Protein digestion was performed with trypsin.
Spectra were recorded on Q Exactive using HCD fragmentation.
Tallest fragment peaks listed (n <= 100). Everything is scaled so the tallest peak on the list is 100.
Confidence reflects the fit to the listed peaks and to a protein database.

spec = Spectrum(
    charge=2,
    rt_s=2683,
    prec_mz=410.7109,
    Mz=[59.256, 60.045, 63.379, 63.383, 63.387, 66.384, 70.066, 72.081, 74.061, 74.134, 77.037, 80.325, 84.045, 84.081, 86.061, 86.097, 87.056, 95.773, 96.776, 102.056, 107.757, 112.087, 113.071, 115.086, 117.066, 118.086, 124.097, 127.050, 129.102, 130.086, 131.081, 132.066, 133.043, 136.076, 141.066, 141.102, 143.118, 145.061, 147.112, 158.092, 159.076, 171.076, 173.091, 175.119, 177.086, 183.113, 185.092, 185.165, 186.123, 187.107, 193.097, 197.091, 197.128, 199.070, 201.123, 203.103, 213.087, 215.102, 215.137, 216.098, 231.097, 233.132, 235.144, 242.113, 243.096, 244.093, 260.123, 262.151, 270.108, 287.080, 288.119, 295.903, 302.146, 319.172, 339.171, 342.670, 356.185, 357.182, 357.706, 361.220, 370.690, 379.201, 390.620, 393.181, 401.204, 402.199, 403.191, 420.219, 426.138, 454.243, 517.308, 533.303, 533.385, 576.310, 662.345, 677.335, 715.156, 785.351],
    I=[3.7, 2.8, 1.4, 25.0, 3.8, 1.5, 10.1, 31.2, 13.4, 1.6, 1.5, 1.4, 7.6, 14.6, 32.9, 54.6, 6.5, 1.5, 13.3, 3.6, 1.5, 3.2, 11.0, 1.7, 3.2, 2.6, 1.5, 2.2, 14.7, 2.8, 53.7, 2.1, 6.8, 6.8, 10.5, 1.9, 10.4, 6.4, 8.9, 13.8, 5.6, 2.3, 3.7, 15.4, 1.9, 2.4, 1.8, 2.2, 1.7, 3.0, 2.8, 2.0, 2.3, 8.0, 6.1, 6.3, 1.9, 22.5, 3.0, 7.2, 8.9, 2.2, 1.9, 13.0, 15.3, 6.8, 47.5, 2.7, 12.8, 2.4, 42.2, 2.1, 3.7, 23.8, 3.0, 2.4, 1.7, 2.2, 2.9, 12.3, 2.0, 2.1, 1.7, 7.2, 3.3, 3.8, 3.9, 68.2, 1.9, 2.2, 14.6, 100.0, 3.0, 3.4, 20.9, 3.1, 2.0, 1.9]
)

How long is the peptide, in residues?
It contains 7 residues.

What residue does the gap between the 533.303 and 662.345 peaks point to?
The gap is 129.042, which matches glutamate (E), residue mass 129.043.

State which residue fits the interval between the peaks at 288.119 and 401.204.
The residue mass of leucine or isoleucine (L/I) is 113.084, which matches the gap of 113.085.

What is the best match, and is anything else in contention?
(+57.02)-TEITGSR
Conf.: probable

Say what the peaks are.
{"y5+": 533.30, "y4+": 420.22, "imm(L/I)": 86.10, "a1+": 131.08, "a2+": 260.12, "b2+": 288.12, "y3+": 319.17, "y6+": 662.35, "y1+": 175.12, "y1-NH3+": 158.09, "imm(T)": 74.06, "b2-H2O+": 270.11, "imm(E-H2O)": 84.05, "internal GS": 145.06, "b1+": 159.08, "y4-NH3+": 403.19, "parent-NH3++": 402.20, "y3-NH3+": 302.15, "imm(E)": 102.06, "b3+": 401.20, "internal GS-CO": 117.07, "imm(R-NH3)": 112.09, "internal IT": 215.14, "imm(S)": 60.05, "y2+": 262.15, "internal IT-H2O": 197.13, "internal GS-H2O": 127.05}

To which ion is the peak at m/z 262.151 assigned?
The annotation at m/z 262.151 is y2+, which stands for the last 2 residues (SR), charge 1+.

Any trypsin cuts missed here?
Missed sites: 0.

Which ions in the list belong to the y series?
y1, y2, y3, y4, y5 and y6.

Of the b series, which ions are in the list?
b1, b2 and b3.